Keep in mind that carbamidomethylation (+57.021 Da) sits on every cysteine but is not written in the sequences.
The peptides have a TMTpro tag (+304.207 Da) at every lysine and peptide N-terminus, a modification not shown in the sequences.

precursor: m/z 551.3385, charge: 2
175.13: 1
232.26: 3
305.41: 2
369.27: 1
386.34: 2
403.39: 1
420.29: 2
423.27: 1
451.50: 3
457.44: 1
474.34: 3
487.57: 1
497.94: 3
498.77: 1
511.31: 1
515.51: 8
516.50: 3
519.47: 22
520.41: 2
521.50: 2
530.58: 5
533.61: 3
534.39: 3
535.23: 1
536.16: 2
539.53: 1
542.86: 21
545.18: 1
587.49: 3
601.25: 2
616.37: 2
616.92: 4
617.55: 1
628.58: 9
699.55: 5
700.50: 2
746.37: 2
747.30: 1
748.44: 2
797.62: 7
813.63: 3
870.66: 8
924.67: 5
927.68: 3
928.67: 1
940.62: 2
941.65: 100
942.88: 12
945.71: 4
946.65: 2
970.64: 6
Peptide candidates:
1. PLLANNR: secure, 99%
Mods: only the fixed ones; Chemical formula: C42[13C]7H85N13[15N]2O13; Monoisotopic mass: 1100.6627 Da; Mass error: -0.2 ppm; Explained intensity: 14%; Bond coverage: 5 of 6; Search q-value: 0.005; Organism: Mus musculus; Cleavage: one end was not made by the enzyme
Peak annotations: 474.34 = y4, 515.51 = b2, 516.50 = b2 isotope, 587.49 = y5, 628.58 = b3, 699.55 = b4, 813.63 = b5, 927.68 = b6, 928.67 = b6 isotope

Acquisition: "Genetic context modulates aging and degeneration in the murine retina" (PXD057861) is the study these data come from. The biological source of the sample is Mus musculus. The peptides result from digestion with trypsin. Spectra were recorded on Orbitrap Eclipse using CID fragmentation. Fragments were measured at unit resolution, so match them within 0.5 m/z.